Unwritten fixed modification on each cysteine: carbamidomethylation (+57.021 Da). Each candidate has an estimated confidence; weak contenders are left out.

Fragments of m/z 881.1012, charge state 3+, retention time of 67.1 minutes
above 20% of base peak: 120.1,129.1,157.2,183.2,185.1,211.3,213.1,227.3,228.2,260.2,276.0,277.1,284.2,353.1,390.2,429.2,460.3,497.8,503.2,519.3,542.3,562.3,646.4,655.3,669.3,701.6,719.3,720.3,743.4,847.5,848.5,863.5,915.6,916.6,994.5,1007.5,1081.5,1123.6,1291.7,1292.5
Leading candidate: RQFSSLQM[+15.9949]EVQPLSQENYAELK (90%)
Modifications: oxidation on M8; Mass error: -1.4 ppm; Cleavages seen: 8 of 21; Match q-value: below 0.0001; Precursor neutral mass: 2640.282 Da; Stretches of unproven order: R1-S4, S5-L6, M8-E9, V10-Q11, P12-L13, S14-Y18, A19-E20, L21-K22
Fragment assignments: 120.1 [imm(F)] | 129.1 [a1 or y1-18] | 260.2 [y2] | 460.3 [y4] | 497.8 [b8^2 or y8^2] | 519.3 [b4] | 562.3 [b9^2] | 646.4 [y11^2] | 719.3 [b6] | 847.5 [b7] | 848.5 [b7 iso1] | 994.5 [y8 or b8] | 1081.5 [y9] | 1123.6 [b9] | 1291.7 [y11]

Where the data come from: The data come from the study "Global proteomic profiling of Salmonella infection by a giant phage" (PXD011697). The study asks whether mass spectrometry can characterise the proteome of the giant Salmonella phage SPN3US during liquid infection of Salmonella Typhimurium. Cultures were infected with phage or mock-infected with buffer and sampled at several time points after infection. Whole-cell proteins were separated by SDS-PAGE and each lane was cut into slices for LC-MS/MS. Sample conditions: organism: Salmonella enterica serovar Typhimurium; material: cells; medium: M9CA medium with glucose. The proteins were cleaved with trypsin. Acquired on Orbitrap Fusion Lumos. Low-resolution MS/MS; allow 0.5 m/z on fragment masses.